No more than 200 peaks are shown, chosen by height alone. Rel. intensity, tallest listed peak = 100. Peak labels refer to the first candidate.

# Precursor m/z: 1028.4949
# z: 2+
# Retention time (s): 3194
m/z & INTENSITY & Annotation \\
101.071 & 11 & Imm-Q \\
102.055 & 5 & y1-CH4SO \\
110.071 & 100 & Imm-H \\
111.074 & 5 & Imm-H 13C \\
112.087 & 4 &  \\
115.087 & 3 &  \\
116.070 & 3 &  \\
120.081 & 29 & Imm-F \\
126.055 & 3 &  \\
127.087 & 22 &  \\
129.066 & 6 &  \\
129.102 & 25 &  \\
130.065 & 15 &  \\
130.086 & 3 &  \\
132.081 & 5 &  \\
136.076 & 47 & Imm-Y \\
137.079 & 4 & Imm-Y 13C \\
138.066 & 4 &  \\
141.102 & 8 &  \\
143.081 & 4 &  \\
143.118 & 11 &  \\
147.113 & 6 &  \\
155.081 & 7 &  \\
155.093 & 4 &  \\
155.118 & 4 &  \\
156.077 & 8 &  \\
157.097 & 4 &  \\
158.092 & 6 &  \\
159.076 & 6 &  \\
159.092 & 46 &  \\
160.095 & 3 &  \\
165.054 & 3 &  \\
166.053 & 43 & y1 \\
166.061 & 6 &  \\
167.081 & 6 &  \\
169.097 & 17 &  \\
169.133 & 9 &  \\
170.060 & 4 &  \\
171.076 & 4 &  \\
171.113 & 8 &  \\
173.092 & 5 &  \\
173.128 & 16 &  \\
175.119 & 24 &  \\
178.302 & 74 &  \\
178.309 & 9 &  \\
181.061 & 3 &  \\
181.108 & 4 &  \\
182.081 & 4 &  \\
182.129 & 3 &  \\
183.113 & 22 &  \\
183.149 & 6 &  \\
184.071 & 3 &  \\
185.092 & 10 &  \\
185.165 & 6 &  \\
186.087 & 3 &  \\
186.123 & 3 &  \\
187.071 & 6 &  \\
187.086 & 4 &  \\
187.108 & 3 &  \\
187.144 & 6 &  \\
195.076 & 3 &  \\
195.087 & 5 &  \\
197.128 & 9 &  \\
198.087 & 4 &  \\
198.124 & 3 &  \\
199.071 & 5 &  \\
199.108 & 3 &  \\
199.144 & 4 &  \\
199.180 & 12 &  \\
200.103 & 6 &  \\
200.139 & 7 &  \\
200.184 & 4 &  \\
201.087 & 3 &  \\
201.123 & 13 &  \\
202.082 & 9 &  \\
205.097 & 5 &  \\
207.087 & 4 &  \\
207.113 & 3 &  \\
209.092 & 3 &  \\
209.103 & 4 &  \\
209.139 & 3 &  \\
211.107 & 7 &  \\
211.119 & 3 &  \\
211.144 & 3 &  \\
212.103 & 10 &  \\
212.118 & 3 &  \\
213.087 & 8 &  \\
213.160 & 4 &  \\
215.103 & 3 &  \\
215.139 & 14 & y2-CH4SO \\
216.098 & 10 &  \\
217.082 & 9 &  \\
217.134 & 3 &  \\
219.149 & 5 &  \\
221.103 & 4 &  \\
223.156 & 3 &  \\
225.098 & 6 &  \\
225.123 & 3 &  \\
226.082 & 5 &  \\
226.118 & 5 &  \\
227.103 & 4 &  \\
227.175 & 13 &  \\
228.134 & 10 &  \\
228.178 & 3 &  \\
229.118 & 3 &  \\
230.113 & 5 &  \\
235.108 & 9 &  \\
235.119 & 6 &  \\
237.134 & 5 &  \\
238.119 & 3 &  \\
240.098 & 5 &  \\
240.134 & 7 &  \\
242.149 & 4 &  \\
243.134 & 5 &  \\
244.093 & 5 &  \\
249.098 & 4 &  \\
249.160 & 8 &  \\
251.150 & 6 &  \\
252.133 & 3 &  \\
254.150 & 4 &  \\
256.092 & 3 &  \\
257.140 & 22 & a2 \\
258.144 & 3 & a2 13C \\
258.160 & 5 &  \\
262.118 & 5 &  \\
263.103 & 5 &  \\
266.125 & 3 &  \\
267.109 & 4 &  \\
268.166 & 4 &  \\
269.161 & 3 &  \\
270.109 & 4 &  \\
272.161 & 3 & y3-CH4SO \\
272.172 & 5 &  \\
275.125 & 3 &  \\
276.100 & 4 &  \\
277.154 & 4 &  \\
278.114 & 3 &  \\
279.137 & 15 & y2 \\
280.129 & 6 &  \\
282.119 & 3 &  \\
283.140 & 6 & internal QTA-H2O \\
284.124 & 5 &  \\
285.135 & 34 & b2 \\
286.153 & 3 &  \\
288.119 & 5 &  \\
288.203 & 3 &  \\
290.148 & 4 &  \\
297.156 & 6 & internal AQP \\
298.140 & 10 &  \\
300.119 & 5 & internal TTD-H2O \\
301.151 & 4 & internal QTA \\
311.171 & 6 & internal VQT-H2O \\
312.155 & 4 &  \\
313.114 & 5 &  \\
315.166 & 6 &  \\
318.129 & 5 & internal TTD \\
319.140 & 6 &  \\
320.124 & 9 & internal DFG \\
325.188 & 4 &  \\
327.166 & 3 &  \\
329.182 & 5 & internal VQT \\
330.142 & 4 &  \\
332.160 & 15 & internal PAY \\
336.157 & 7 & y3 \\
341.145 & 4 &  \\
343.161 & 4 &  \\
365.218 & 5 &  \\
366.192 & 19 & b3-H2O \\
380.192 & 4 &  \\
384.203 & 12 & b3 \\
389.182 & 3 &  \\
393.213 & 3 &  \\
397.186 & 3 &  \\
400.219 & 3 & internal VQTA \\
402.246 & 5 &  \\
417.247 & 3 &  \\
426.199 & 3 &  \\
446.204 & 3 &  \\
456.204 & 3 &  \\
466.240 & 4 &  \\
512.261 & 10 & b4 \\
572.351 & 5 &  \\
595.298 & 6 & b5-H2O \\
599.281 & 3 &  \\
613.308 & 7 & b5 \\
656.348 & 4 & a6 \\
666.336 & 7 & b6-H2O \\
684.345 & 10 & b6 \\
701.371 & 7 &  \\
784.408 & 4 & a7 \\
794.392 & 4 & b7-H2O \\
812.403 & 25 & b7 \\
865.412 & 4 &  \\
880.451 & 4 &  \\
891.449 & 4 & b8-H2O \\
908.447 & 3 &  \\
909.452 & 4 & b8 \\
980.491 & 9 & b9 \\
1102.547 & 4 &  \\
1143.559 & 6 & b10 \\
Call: HFVQTAQPAYITTDFGLM[+15.9949]
Assignment confidence: 0.99
Modifications: oxidation on M18; Calculated mass: 2054.9772 Da; Intensity explained: 35%; Bond coverage: 12 of 17; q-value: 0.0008; Source protein: P97 cofactor p47 (O3P69_011460, A0AAW0T7K4)

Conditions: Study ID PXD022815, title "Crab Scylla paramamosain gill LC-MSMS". Species of origin: Scylla paramamosain. Proteolysis was carried out with trypsin. Instrument: Orbitrap Fusion Lumos; fragmentation: HCD.